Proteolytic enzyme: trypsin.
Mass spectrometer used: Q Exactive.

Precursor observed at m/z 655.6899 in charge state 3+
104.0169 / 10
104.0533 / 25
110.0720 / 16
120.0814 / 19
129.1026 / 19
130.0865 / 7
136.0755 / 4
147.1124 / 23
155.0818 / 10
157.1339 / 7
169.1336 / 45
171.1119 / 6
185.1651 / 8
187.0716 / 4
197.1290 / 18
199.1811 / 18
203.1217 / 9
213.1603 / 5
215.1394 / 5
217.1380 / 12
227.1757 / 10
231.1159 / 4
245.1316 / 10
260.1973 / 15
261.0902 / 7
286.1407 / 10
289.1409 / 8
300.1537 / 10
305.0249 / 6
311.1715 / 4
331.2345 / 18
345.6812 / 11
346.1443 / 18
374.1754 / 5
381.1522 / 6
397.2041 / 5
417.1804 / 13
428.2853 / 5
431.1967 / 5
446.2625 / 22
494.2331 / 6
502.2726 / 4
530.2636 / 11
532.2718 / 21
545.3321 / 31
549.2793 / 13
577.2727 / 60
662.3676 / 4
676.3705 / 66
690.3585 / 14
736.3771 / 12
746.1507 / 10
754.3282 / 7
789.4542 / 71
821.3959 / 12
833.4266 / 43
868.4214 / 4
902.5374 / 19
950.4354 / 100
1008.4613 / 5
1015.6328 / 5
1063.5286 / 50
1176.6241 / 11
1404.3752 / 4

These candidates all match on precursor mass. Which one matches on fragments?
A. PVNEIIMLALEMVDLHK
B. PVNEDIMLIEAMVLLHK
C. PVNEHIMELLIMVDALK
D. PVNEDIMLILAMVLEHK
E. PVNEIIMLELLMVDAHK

Best fit: C

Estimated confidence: 99%
Annotation:
ion	m/z
M immonium	104.0533
H immonium	110.0720
y1-H2O+	129.1026
y1-NH3+	130.0865
y1+	147.1124
a2+	169.1336
int. DA	187.0716
b2+	197.1290
int. LL-CO	199.1811
int. MV-CO	203.1217
int. IM-CO	217.1380
int. LL	227.1757
int. MV	231.1159
int. IM	245.1316
y2+	260.1973
int. ME	261.0902
int. VDA	286.1407
b5++	289.1409
int. DAL	300.1537
b3+	311.1715
y3+	331.2345
b6++	345.6812
int. MVD	346.1443
int. IME	374.1754
int. NEH	381.1522
int. MVDA	417.1804
y4+	446.2625
int. NEHI	494.2331
b9++	532.2718
y5+	545.3321
a5+	549.2793
b5+	577.2727
a6+	662.3676
y6+	676.3705
b6+	690.3585
y7+	789.4542
b7+	821.3959
y8+	902.5374
b8+	950.4354
y9+	1015.6328
b9+	1063.5286
b10+	1176.6241